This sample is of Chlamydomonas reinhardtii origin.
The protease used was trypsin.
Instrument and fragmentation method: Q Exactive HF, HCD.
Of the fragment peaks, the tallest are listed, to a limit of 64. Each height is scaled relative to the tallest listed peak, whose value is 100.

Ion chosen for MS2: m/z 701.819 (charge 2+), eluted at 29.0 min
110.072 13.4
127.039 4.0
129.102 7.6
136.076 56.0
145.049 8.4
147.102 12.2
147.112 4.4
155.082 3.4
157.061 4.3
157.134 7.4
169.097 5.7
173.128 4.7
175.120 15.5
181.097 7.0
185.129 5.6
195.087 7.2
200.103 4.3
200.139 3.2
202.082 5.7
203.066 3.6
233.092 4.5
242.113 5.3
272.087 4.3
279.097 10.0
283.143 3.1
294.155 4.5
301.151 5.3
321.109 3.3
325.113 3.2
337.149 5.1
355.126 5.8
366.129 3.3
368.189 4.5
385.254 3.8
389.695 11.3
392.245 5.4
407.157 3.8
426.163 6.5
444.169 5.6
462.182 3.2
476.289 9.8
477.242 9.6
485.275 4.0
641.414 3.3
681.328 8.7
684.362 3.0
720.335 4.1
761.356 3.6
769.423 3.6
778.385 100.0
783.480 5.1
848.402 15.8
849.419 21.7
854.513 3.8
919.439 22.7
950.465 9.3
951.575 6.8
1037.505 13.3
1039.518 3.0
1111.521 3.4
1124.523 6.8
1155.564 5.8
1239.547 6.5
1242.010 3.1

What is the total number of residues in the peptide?
14 residues long.

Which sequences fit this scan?
YN[Deamidated]SSTAPGFGTSGR (confident)

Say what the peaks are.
{"imm. Y": 136.076, "internal PG": 155.082, "internal AP": 169.097, "y1": 175.120, "internal N[Deamidated]S": 203.066, "b2": 279.097, "b3": 366.129, "y8²⁺": 389.695, "y5": 477.242, "y7": 681.328, "y8-NH3": 761.356, "y8": 778.385, "y9": 849.419, "y10": 950.465, "y11": 1037.505, "y12": 1124.523, "y13": 1239.547}

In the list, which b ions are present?
b2 and b3.

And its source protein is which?
Uncharacterized protein (CHLRE_06g261900v5, A8HXB8), residues 76 to 89.